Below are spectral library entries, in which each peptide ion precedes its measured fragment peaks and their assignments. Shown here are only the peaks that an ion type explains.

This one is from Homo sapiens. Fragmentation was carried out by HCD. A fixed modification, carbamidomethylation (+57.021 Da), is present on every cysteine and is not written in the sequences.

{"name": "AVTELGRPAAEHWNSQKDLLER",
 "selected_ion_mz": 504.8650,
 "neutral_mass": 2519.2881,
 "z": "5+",
 "mz": [101.071, 102.056, 110.072, 143.118, 158.093, 159.092, 171.113, 173.129, 175.119, 201.124, 203.103, 213.088, 215.139, 231.098, 240.134, 243.135, 287.136, 304.161, 327.214, 387.228, 417.246, 530.331, 644.835, 645.355, 669.674, 707.370, 713.368, 750.381, 773.452, 784.066, 988.546, 1085.557, 1102.594, 1288.652],
 "intensity": [9, 8, 56, 100, 4, 39, 20, 10, 38, 9, 44, 4, 9, 21, 9, 3, 3, 8, 7, 3, 17, 29, 7, 38, 8, 12, 3, 7, 17, 3, 14, 3, 14, 6],
 "label": ["immonium Q", "immonium E", "immonium H", "a2", "y1-NH3", "immonium W", "b2", "int. VT-CO", "y1", "int. VT", "int. TE-CO", "int. TE-H2O", "int. EL-CO", "int. TE", "int. PAA", "int. EL", "y2-NH3", "y2", "int. LGR", "y6^2+", "y3", "y4", "y10^2+", "y5", "y17^3+", "y18^3+", "y11^2+", "y19^3+", "y6", "y20^3+", "y8", "y9-NH3", "y9", "y10"]}
Posterior probability: 0.99